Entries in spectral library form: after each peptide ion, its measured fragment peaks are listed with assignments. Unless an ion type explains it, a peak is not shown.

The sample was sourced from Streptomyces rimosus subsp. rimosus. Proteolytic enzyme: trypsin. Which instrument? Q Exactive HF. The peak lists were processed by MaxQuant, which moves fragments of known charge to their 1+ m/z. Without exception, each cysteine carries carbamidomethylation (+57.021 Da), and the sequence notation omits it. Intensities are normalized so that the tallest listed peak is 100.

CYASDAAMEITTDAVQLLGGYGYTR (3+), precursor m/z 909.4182
m=215.140 i=7 "int. IT"
m=243.133 i=6 "int. EI"
m=296.107 i=13 "a2"
m=300.118 i=5 "int. TTD-H2O"
m=318.130 i=6 "int. TTD"
m=324.102 i=9 "b2"
m=395.139 i=11 "b3"
m=439.231 i=4 "y3"
m=496.253 i=15 "y4"
m=659.316 i=8 "y5"
m=668.238 i=4 "b6"
m=716.337 i=26 "y6"
m=739.274 i=11 "b7"
m=773.360 i=100 "y7"
m=870.311 i=9 "b8"
m=886.444 i=56 "y8"
m=981.344 i=4 "b9-H2O"
m=999.355 i=22 "b9"
m=999.531 i=25 "y9"
m=1109.567 i=11 "y10-H2O"
m=1112.442 i=7 "b10"
m=1127.588 i=35 "y10"
m=1213.487 i=14 "b11"
m=1226.660 i=11 "y11"
m=1296.522 i=7 "b12-H2O"
m=1297.699 i=6 "y12"
m=1412.728 i=8 "y13"
m=1500.599 i=8 "b14"
m=1513.773 i=5 "y14"
m=1614.816 i=6 "y15"
Confidence: 99%

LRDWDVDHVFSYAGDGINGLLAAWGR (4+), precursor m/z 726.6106
m=232.141 i=7 "y2"
m=285.156 i=8 "int. GIN"
m=401.194 i=6 "y3-NH3"
m=418.221 i=18 "y3"
m=489.258 i=37 "y4"
m=560.295 i=85 "y5"
m=673.379 i=88 "y6"
m=685.829 i=14 "b11²⁺"
m=686.328 i=26 "b5"
m=786.469 i=10 "y7"
m=843.485 i=29 "y8"
m=900.421 i=30 "b7"
m=940.510 i=7 "y9-NH3"
m=957.528 i=42 "y9"
m=1009.488 i=11 "a8"
m=1037.482 i=53 "b8"
m=1108.555 i=11 "a9"
m=1136.550 i=44 "b9"
m=1283.619 i=29 "b10"
m=1352.640 i=32 "b11-H2O"
m=1515.702 i=29 "b12-H2O"
m=1533.714 i=20 "b12"
m=1604.751 i=32 "b13"
m=1661.776 i=15 "b14"
m=1776.797 i=32 "b15"
m=1805.826 i=6 "a16"
m=1815.797 i=9 "b16-H2O"
m=1833.817 i=100 "b16"
m=1918.906 i=12 "a17"
m=1946.907 i=15 "b17"
m=2060.953 i=7 "b18"
m=2099.954 i=15 "b19-H2O"
m=2117.968 i=63 "b19"
m=2231.057 i=6 "b20"
Confidence: 99%

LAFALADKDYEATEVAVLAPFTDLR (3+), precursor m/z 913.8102
m=288.204 i=43 "y2"
m=300.155 i=14 "int. LAD"
m=332.197 i=12 "b3"
m=403.235 i=18 "b4"
m=748.401 i=100 "y6"
m=769.870 i=10 "b14²⁺"
m=819.434 i=86 "y7"
m=932.523 i=69 "y8"
m=1031.592 i=45 "y9"
m=1102.627 i=51 "y10"
m=1237.618 i=36 "b11"
m=1391.687 i=53 "b13-H2O"
m=1409.691 i=17 "b13"
m=1520.731 i=43 "b14-H2O"
m=1538.746 i=15 "b14"
Confidence: 99%

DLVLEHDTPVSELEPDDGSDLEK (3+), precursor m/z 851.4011
m=201.124 i=10 "a2"
m=217.082 i=6 "int. DT"
m=229.119 i=8 "b2"
m=243.135 i=5 "int. LE"
m=253.094 i=5 "int. HD"
m=587.194 i=6 "int. PDDGSD"
m=648.321 i=12 "y6"
m=763.346 i=12 "y7"
m=822.402 i=11 "b7"
m=878.372 i=8 "y8"
m=905.437 i=5 "b8-H2O"
m=923.449 i=34 "b8"
m=975.429 i=100 "y9"
m=1119.572 i=16 "b10"
m=1188.594 i=17 "b11-H2O"
m=1206.592 i=11 "b11"
m=1217.559 i=6 "y11"
m=1317.634 i=10 "b12-H2O"
m=1335.646 i=25 "b12"
m=1577.780 i=4 "b14"
Confidence: 99%

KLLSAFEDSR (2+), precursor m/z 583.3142
m=84.045 i=17 "immonium E-H2O"
m=84.082 i=100 "immonium K-NH3"
m=86.097 i=72 "immonium L/I"
m=101.108 i=14 "a1"
m=120.081 i=8 "immonium F"
m=158.093 i=10 "y1-NH3"
m=175.120 i=45 "y1"
m=224.177 i=8 "b2-H2O"
m=242.187 i=9 "b2"
m=262.152 i=65 "y2"
m=272.161 i=12 "int. LSA"
m=653.288 i=9 "y5"
m=724.326 i=12 "y6"
m=811.360 i=59 "y7"
m=906.434 i=7 "y8-H2O"
m=924.446 i=90 "y8"
m=1037.528 i=40 "y9"
Confidence: 99%